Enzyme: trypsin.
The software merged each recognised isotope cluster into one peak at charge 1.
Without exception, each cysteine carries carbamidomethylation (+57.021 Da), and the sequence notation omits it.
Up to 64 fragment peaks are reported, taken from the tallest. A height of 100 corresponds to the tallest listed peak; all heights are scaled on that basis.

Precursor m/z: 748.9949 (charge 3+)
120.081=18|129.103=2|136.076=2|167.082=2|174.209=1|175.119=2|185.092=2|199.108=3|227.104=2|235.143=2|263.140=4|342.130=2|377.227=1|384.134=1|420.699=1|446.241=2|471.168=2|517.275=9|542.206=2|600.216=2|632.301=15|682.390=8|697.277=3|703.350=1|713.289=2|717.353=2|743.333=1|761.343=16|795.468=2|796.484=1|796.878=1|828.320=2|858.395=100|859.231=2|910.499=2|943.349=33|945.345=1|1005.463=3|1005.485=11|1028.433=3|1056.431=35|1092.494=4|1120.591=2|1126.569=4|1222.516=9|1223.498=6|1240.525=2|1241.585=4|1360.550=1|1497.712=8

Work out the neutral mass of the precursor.
Applying (m/z − 1.00728) × 3 yields 2243.963 Da.

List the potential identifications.
DDIESHMDLPSFPEDAEAAR (confident, 99%)

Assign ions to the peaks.
120.081 -> F immonium, 167.082 -> internal-PS-H2O, 175.119 -> y1, 185.092 -> internal-PS, 199.108 -> internal-PE-CO, 227.104 -> internal-PE, 342.130 -> internal-PED, 384.134 -> internal-HMD, 420.699 -> y8-H2O(2+), 446.241 -> y4, 471.168 -> internal-SHMD, 517.275 -> y5, 542.206 -> b5-H2O, 632.301 -> y6, 697.277 -> b6, 761.343 -> y7, 828.320 -> b7, 858.395 -> y8, 943.349 -> b8, 1005.463 -> y9, 1028.433 -> a9, 1056.431 -> b9, 1092.494 -> y10, 1222.516 -> b11-H2O, 1240.525 -> b11